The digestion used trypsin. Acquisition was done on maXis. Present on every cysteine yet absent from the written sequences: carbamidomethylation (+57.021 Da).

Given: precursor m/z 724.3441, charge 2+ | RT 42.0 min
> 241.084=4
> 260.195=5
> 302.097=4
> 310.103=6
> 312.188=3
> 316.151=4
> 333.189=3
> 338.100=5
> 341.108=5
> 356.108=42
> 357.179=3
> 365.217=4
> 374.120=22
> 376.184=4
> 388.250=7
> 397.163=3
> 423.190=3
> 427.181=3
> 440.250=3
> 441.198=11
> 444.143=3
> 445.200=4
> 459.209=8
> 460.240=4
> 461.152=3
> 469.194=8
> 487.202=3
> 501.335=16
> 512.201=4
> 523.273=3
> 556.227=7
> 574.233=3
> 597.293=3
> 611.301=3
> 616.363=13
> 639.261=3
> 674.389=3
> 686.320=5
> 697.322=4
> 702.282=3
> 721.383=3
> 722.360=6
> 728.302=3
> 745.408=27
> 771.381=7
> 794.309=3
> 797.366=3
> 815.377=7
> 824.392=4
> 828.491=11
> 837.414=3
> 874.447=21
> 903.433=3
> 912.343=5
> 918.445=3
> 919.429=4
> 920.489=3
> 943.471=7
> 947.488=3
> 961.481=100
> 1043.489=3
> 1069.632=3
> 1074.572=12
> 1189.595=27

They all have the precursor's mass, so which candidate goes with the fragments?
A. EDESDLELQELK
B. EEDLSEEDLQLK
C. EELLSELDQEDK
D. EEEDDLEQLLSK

B

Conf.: 99%
Assigned peaks: 241.084 [b2-H2O], 260.195 [y2], 316.151 [internal-DLS], 356.108 [b3-H2O], 357.179 [internal-DLQ], 374.120 [b3], 388.250 [y3], 459.209 [a4], 461.152 [internal-SEED], 469.194 [b4-H2O], 487.202 [b4], 501.335 [y4], 556.227 [b5-H2O], 574.233 [b5], 616.363 [y5], 745.408 [y6], 874.447 [y7], 943.471 [y8-H2O], 961.481 [y8], 1074.572 [y9], 1189.595 [y10]